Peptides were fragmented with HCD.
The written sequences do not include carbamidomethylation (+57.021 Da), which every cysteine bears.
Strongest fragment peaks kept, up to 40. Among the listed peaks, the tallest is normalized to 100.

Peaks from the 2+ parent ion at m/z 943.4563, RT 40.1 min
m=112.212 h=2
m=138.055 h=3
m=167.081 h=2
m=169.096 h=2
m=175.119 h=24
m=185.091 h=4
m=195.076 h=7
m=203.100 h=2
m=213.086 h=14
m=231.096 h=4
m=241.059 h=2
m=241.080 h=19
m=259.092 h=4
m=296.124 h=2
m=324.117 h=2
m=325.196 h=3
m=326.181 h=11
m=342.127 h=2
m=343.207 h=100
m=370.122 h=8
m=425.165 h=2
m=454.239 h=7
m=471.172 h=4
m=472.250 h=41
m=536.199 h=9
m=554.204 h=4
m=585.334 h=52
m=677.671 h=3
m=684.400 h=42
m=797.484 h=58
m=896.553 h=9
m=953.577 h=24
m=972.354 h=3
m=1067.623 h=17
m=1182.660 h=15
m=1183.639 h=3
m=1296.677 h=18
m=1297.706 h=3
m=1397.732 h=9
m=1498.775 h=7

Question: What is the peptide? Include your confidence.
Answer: EEETTNDNGVLVLEPAR (secure, 99%)

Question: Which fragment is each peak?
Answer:
343.207 y3
797.484 y7
585.334 y5
684.400 y6
472.250 y4
175.119 y1
953.577 y9
241.080 b2-H2O
1296.677 y12
1067.623 y10
326.181 y3-NH3
896.553 y8
1397.732 y13
370.122 b3-H2O
1498.775 y14
454.239 y4-H2O
231.096 a2
185.091 TT-H2O internal
259.092 b2
471.172 b4-H2O
325.196 y3-H2O
972.354 b9-H2O
169.096 PA internal
203.100 TT internal

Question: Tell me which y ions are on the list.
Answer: y1, y3, y4, y5, y6, y7, y8, y9, y10, y12, y13 and y14.

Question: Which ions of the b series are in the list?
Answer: b2.

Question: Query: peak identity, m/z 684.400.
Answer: The identity of the m/z 684.400 peak is y6: the last 6 residues (VLEPAR), charge 1+.